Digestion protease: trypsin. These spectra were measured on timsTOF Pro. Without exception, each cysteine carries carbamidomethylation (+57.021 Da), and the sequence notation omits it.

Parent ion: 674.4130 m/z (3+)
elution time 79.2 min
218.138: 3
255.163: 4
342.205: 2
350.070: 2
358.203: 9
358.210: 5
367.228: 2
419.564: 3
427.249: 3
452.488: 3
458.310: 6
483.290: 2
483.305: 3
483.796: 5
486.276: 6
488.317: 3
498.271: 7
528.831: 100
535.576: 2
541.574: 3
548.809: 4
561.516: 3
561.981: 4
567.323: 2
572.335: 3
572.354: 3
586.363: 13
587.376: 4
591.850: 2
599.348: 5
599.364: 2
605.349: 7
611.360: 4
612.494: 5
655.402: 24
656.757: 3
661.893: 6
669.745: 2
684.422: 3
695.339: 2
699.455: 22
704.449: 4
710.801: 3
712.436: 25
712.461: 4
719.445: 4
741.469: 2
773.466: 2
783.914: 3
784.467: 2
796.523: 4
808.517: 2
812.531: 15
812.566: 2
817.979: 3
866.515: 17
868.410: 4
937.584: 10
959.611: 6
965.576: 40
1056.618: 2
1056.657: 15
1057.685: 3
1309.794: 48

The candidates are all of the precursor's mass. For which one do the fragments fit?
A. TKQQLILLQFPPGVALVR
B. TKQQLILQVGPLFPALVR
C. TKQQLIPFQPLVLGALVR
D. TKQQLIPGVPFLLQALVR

The peptide is TKQQLIPGVPFLLQALVR (D).

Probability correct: 0.99
Assignments: 358.210: b3 | 458.310: y4 | 483.290: b9++ | 486.276: b4 | 498.271: int(PGVPF) | 528.831: y9++ | 586.363: y5 | 599.348: b5 | 605.349: b11++ | 655.402: y12++ | 661.893: b12++ | 699.455: y6 | 712.436: b6 | 773.466: b14-H2O++ | 812.531: y7 | 817.979: b15++ | 866.515: b8 | 937.584: a9 | 959.611: y8 | 965.576: b9 | 1056.657: y9 | 1309.794: y12